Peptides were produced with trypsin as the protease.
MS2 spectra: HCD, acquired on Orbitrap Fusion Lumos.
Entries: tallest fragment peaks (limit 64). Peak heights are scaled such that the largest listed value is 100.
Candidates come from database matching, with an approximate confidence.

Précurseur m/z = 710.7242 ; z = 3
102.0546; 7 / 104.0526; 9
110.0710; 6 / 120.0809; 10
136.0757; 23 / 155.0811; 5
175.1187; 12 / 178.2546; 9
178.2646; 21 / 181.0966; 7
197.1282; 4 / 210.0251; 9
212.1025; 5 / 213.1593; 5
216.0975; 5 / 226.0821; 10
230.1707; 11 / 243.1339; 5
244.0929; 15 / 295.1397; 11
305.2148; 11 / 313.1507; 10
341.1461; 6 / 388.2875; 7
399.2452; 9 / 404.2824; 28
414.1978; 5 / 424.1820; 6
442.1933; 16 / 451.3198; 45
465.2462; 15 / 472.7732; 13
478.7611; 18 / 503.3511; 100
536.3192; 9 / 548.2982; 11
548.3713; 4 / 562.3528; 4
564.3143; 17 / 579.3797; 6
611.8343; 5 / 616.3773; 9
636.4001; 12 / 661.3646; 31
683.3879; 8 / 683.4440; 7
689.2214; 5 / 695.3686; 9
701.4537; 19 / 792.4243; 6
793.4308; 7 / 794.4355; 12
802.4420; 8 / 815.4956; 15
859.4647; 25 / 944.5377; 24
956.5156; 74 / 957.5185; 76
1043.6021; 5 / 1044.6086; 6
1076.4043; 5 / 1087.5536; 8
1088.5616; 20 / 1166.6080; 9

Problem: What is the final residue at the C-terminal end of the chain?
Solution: Arginine [R].

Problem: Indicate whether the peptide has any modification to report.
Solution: Yes, specifically a TMTpro tag on the N-terminus.

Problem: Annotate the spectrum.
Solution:
* 175.1187 = y1
* 616.3773 = y5
* 802.4420 = y7
* 859.4647 = y8
* 956.5156 = y9
* 478.7611 = y9^2
* 1087.5536 = y10
* 404.2824 = b1
* 503.3511 = b2
* 701.4537 = b4
* 815.4956 = b5
* 944.5377 = b6
* 1043.6021 = b7
* 683.4440 = b4-H2O
* 212.1025 = internal PGG
* 226.0821 = internal GGE-H2O
* 244.0929 = internal GGE
* 295.1397 = internal PTN-H2O
* 313.1507 = internal PTN
* 341.1461 = internal PGGE
* 442.1933 = internal PTNE
* 102.0546 = imm E
* 104.0526 = imm M
* 305.2148 = intact tag
* 957.5185 = y9 13C
* 1044.6086 = b7 13C

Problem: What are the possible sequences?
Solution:
#1 [TMTpro]-VVPTNEVMPGGETLNLR	near certain

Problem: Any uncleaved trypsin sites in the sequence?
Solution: Zero.

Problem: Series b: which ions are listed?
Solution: b1, b2, b4, b5, b6 and b7.

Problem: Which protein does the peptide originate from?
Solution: Intermembrane lipid transfer protein VPS13A (Vps13a, Q5H8C4), residues 1702 to 1718.

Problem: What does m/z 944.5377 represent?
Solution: It is b6 at m/z 944.5377: the first 6 residues (VVPTNE), charge 1+.